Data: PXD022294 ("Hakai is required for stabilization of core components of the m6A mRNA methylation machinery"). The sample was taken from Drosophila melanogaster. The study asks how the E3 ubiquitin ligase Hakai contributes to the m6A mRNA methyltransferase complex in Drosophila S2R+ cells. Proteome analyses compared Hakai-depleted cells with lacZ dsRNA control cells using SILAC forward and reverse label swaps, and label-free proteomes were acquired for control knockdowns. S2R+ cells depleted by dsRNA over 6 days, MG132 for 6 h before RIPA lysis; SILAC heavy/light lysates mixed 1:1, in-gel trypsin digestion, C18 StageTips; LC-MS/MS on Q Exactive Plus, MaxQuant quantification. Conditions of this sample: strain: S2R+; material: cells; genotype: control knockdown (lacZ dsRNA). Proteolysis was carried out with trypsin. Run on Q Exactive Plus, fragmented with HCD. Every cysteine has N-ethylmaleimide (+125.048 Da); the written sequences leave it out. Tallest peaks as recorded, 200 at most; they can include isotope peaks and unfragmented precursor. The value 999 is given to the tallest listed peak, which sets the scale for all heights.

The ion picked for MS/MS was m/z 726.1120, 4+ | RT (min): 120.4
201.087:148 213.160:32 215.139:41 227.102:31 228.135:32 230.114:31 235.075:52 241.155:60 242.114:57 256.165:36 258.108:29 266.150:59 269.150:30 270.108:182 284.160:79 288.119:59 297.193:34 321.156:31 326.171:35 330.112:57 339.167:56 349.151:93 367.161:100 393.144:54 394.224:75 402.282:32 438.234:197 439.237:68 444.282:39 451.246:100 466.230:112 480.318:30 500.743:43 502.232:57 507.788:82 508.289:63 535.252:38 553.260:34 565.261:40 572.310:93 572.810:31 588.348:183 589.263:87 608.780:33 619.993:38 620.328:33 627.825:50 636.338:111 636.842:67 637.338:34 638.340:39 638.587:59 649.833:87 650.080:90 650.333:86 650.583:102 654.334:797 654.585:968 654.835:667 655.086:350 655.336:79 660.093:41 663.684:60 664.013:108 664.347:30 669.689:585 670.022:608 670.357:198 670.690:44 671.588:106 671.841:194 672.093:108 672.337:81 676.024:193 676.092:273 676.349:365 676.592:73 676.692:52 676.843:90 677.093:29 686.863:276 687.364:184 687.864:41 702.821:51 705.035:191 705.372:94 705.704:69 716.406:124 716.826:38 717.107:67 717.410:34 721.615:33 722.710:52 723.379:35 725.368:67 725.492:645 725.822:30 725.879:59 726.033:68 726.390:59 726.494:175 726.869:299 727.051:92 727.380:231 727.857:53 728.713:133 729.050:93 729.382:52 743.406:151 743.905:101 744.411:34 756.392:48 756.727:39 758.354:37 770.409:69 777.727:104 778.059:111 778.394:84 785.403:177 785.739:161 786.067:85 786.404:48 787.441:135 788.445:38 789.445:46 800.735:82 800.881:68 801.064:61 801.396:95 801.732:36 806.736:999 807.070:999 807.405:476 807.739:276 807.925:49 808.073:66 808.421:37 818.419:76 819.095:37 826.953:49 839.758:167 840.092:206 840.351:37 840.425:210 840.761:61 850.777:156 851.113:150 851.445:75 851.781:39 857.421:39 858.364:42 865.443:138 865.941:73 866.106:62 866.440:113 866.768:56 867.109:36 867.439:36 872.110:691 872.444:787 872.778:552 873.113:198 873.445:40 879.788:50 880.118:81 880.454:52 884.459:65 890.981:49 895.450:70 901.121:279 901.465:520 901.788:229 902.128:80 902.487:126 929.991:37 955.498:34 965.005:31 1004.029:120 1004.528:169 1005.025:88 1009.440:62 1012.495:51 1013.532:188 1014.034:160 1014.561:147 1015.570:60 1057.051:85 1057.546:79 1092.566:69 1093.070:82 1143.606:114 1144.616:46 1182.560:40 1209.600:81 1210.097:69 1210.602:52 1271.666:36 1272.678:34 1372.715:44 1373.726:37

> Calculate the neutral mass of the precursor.
Multiplying (m/z − 1.00728) by 4 gives a neutral mass of 2900.419 Da.

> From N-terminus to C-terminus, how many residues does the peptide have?
Residue count: 27.

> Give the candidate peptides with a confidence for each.
EASPVSM[Oxidation]ASPAKDELTQEINAQGEKVR
Posterior probability: 99%

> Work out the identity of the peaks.
  402.282 y3
  588.348 y5
  716.406 y6
  787.441 y7
  394.224 y7(2+)
  451.246 y8(2+)
  1014.561 y9
  507.788 y9(2+)
  1143.606 y10
  572.310 y10(2+)
  1271.666 y11
  636.338 y11(2+)
  1372.715 y12
  686.863 y12(2+)
  743.406 y13(2+)
  807.925 y14(2+)
  865.443 y15(2+)
  619.993 y16(3+)
  965.005 y17(2+)
  1013.532 y18(2+)
  676.024 y18(3+)
  1057.051 y19(2+)
  705.035 y19(3+)
  1092.566 y20(2+)
  728.713 y20(3+)
  777.727 y21(3+)
  1209.600 y22(2+)
  806.736 y22(3+)
  839.758 y23(3+)
  872.110 y24(3+)
  654.334 y24(4+)
  901.121 y25(3+)
  676.092 y25(4+)
  201.087 b2
  288.119 b3
  770.409 y7-NH3
  884.459 y8-NH3
  627.825 y11-NH3(2+)
  1004.528 y18-H2O(2+)
  270.108 b3-H2O
  367.161 b4-H2O
  466.230 b5-H2O
  553.260 b6-H2O
  858.364 b9-H2O
  721.615 precursor-H2O(4+)
  215.139 int(LT)
  228.135 int(IN)
  230.114 int(TQ)
  235.075 int(SM[Oxidation])
  258.108 int(QE)
  266.150 int(SPV-H2O)
  284.160 int(SPV)
  297.193 int(PAK)
  393.144 int(SM[Oxidation]AS)
  502.232 int(PVSM[Oxidation]A)
  589.263 int(PVSM[Oxidation]AS)
  508.289 y9(2+) M+1
  572.810 y10(2+) M+1
  620.328 y16(3+) M+1
  636.842 y11(2+) M+1
  637.338 y11(2+) M+2
  654.585 y24(4+) M+1
  654.835 y24(4+) M+2
  655.086 y24(4+) M+3
  676.349 y25(4+) M+1
  687.364 y12(2+) M+1
  687.864 y12(2+) M+2
  705.372 y19(3+) M+1
  705.704 y19(3+) M+2
  717.410 y6 M+1
  729.050 y20(3+) M+1
  729.382 y20(3+) M+2
  743.905 y13(2+) M+1
  744.411 y13(2+) M+2
  778.059 y21(3+) M+1
  778.394 y21(3+) M+2
  788.445 y7 M+1
  807.070 y22(3+) M+1
  807.405 y22(3+) M+2
  807.739 y22(3+) M+3
  808.421 y14(2+) M+1
  840.092 y23(3+) M+1
  840.425 y23(3+) M+2
  840.761 y23(3+) M+3
  865.941 y15(2+) M+1
  866.440 y15(2+) M+2
  872.444 y24(3+) M+1
  872.778 y24(3+) M+2
  873.113 y24(3+) M+3
  1005.025 y18-H2O(2+) M+1
  1014.034 y18(2+) M+1
  1015.570 y9 M+1
  1057.546 y19(2+) M+1
  1093.070 y20(2+) M+1
  1144.616 y10 M+1
  1210.097 y22(2+) M+1
  1210.602 y22(2+) M+2
  1272.678 y11 M+1
  1373.726 y12 M+1